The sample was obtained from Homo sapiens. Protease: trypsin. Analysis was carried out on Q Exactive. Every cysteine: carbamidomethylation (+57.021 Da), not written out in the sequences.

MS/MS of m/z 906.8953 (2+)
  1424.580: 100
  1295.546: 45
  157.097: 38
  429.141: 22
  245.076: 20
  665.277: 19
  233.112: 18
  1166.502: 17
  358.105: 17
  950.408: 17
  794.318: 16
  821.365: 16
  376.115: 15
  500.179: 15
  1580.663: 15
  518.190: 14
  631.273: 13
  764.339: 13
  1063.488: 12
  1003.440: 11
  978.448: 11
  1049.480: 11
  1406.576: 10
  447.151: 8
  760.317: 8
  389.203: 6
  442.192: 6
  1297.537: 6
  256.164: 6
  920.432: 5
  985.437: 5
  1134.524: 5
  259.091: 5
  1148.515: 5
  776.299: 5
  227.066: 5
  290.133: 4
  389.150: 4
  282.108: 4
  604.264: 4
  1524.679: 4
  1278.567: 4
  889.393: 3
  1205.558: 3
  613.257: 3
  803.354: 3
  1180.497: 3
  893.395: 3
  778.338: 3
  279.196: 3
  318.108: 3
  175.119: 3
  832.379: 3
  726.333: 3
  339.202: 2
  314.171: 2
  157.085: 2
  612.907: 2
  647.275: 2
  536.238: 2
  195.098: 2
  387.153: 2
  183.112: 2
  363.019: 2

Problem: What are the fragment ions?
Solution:
y2 +VD	233.11
y3 +G	290.13
y4 +V	389.20
y6 +EE	647.28
b2 +ED	245.08
b3 +M	376.12
b4 +A	447.15
b5 +A	518.19
b6 +L	631.27
b7 +E	760.32
b9 +KD	1003.44
b10 +Y	1166.50
b11 +E	1295.55
b12 +E	1424.58
b14 +VG	1580.66
y11-NH3	1278.57
b2-H2O	227.07
b3-H2O	358.11
b4-H2O	429.14
b5-H2O	500.18
b6-H2O	613.26
b9-H2O	985.44
b12-H2O	1406.58
internal-VG	157.10
internal-AAL	256.16
internal-EE	259.09
internal-ALE	314.17
internal-DMA	318.11
internal-DMAA	389.15

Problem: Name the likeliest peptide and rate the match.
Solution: EDMAALEKDYEEVGVD
Posterior probability: 0.99